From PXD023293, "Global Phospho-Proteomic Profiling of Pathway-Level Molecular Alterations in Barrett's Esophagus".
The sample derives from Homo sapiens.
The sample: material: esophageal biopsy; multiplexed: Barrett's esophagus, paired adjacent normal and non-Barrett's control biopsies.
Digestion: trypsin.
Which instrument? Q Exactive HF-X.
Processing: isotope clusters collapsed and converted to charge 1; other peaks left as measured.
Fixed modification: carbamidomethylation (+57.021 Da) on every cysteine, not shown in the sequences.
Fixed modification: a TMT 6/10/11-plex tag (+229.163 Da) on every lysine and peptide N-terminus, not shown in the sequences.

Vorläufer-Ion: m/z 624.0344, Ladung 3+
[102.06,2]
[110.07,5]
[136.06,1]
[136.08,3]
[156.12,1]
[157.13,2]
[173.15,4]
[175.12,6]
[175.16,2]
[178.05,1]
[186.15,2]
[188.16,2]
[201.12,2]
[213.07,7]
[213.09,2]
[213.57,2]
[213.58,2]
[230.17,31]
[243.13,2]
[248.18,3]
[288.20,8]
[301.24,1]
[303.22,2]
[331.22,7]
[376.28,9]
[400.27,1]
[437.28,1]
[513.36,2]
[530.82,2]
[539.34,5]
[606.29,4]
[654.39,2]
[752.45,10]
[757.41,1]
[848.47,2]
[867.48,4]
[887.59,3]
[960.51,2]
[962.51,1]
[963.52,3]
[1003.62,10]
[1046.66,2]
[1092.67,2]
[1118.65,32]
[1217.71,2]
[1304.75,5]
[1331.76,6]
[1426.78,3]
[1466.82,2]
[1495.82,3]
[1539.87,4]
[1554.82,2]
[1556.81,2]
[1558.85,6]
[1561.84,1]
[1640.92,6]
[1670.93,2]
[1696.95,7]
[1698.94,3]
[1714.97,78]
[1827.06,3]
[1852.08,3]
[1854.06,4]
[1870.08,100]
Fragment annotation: 376.28 -> y1; 539.34 -> y2; 752.45 -> y4; 867.48 -> y5; 1426.78 -> y8; 1539.87 -> y9; 331.22 -> b1; 1003.62 -> b5; 1118.65 -> b6; 1217.71 -> b7; 1331.76 -> b8; 303.22 -> a1; 1870.08 -> precursor; 136.08 -> imm Y; 230.17 -> whole tag
Best match: TLSKDDVNYK (0.99)
Modified residues: only the fixed ones
Theoretical neutral mass: 1869.0816 Da
Share of listed intensity explained: 51%
Backbone bonds with an ion: 7 of 9
Source protein: Phosphatidylserine synthase 1 (PTDSS1, P48651)
Location: 9-18
Taxon: Homo sapiens
Neutral mass: 1869.081 Da
Order not shown by the fragments: S3-D5